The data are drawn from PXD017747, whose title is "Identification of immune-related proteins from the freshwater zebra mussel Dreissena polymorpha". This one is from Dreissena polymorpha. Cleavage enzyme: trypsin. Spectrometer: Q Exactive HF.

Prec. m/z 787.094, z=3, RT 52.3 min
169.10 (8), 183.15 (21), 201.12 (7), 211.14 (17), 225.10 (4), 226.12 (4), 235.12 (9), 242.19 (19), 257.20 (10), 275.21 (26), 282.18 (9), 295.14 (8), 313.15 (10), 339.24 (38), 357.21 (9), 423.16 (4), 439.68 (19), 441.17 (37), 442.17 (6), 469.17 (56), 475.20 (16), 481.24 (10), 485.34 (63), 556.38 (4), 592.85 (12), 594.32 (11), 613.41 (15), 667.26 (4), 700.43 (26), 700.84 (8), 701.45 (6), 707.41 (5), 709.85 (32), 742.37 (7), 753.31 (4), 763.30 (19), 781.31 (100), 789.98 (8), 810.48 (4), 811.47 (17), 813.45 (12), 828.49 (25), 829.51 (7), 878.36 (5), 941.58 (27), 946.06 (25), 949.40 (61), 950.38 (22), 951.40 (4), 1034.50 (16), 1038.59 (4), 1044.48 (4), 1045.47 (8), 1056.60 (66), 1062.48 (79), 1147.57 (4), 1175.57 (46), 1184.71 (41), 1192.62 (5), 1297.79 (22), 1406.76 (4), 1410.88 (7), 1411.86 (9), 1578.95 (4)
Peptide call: (+42.01)-SSDHPTNPALLKDIQSGAPLKK
Chance of being right: 99%
Matched intensity: 90%
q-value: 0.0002
From protein: Thymosin beta (DPMN_113171, A0A9D4KH13)
Protein's organism: Dreissena polymorpha
Residues whose order the peaks leave open: S1-H4, P5-T6, P19-L20
Matched peaks: 169.10 = internal PA | 183.15 = internal PL-CO | 211.14 = internal PL | 226.12 = internal GAP | 235.12 = internal HP | 242.19 = internal LK | 257.20 = y2-H2O | 275.21 = y2 | 282.18 = internal PAL | 295.14 = internal PTN-H2O | 313.15 = internal PTN | 339.24 = internal PLK | 357.21 = internal LKD | 439.68 = b8++ | 441.17 = a4 | 469.17 = b4 | 475.20 = b9++ | 481.24 = internal PTNPA | 485.34 = y4 | 556.38 = y5 | 592.85 = y11++ | 594.32 = internal PTNPAL | 613.41 = y6 | 667.26 = b6 | 700.43 = y7 | 700.84 = b13-H2O++ | 709.85 = b13++ | 753.31 = a7 | 763.30 = b7-H2O | 781.31 = b7 | 789.98 = y15++ | 810.48 = y8-H2O | 811.47 = y8-NH3 | 828.49 = y8 | 878.36 = b8 | 941.58 = y9 | 946.06 = y18++ | 949.40 = b9 | 1038.59 = y10-H2O | 1044.48 = b10-H2O | 1056.60 = y10 | 1062.48 = b10 | 1147.57 = a11 | 1175.57 = b11 | 1184.71 = y11 | 1297.79 = y12 | 1410.88 = y13 | 1578.95 = y15